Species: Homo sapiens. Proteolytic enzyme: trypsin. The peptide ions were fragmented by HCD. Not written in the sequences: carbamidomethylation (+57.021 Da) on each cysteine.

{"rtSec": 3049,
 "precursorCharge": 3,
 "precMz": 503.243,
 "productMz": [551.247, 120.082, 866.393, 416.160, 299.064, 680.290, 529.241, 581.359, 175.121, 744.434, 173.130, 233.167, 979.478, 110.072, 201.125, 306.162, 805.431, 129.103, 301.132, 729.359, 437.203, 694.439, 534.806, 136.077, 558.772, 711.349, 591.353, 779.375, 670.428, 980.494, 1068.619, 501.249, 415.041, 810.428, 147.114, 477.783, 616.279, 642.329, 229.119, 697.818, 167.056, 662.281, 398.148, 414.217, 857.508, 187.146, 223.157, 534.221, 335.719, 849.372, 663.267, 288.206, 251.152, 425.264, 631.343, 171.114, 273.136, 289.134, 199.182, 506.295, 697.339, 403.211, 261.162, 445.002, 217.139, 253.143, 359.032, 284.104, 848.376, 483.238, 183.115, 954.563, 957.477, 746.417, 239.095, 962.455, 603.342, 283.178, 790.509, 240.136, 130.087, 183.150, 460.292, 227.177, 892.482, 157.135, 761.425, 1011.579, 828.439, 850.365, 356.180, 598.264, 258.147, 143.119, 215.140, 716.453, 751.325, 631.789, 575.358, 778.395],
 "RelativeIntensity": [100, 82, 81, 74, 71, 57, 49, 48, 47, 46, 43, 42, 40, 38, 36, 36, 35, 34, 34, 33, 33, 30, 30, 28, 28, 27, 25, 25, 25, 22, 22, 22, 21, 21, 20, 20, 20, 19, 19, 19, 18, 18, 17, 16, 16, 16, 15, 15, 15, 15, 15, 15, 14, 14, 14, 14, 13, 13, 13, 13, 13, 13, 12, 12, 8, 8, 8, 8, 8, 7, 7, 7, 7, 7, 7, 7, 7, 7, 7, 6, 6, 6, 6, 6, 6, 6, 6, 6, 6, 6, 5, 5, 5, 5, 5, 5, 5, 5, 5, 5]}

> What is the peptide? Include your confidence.
LDYHISVQ(deam)NMMR [99%]

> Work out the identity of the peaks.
[(175.121, "y1"), (306.162, "y2"), (437.203, "y3"), (551.247, "y4"), (680.290, "y5"), (866.393, "y7"), (979.478, "y8"), (558.772, "y9 2+"), (697.818, "y11 2+"), (229.119, "b2"), (529.241, "b4"), (642.329, "b5"), (729.359, "b6"), (957.477, "b8"), (289.134, "y2-NH3"), (534.221, "y4-NH3"), (663.267, "y5-NH3"), (848.376, "y7-H2O"), (849.372, "y7-NH3"), (962.455, "y8-NH3"), (631.789, "y10-NH3 2+"), (711.349, "b6-H2O"), (356.180, "b6-H2O 2+"), (810.428, "b7-H2O"), (201.125, "a2"), (501.249, "a4"), (414.217, "int. YHI"), (416.160, "int. DYH"), (110.072, "immonium H"), (136.077, "immonium Y")]

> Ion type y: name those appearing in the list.
y1, y2, y3, y4, y5, y7, y8, y9 and y11.